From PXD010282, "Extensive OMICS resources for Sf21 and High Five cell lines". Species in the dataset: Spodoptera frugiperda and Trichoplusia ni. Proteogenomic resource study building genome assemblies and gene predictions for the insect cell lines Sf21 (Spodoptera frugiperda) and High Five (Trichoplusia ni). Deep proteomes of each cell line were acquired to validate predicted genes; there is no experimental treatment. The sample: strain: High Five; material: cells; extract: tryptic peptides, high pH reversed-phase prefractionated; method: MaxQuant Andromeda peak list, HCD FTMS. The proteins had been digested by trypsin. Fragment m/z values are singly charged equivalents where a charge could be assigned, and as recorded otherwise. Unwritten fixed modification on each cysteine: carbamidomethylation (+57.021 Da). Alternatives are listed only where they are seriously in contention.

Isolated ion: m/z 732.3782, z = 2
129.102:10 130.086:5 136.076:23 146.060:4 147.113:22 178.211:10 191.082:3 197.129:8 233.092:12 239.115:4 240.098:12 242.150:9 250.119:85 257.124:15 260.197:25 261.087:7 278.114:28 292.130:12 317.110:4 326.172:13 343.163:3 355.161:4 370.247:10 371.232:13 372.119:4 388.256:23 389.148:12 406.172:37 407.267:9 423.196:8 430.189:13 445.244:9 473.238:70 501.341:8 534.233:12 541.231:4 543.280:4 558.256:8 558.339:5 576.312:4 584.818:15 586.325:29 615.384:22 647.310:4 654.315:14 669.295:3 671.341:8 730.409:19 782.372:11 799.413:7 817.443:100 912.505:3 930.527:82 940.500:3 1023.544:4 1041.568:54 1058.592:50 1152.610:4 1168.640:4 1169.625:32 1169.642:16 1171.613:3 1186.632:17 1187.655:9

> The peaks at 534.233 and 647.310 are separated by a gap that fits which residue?
For a gap of 113.077, the match is leucine or isoleucine (L/I), with residue mass 113.084.

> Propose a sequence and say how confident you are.
NYQQLSDNIQLK
Confidence in the match: 99%

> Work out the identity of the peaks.
y1 147.113
y2 260.197
y3 388.256
y4 501.341
y5 615.384
y6 730.409
y7 817.443
y8 930.527
y9 1058.592
y10 1186.632
b2 278.114
b3 406.172
b4 534.233
b5 647.310
y1-H2O 129.102
y1-NH3 130.086
y3-H2O 370.247
y3-NH3 371.232
y8-H2O 912.505
y9-NH3 1041.568
y10-H2O 1168.640
y10-NH3 1169.625
y10-H2O^2 584.818
b2-NH3 261.087
b3-NH3 389.148
a2 250.119
internal-QL 242.150
internal-QQ 257.124
internal-YQ 292.130
internal-SDN 317.110
internal-DNI 343.163
immonium Y 136.076

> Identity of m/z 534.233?
That's b4 at m/z 534.233, in other words the first 4 residues (NYQQ), charge 1+.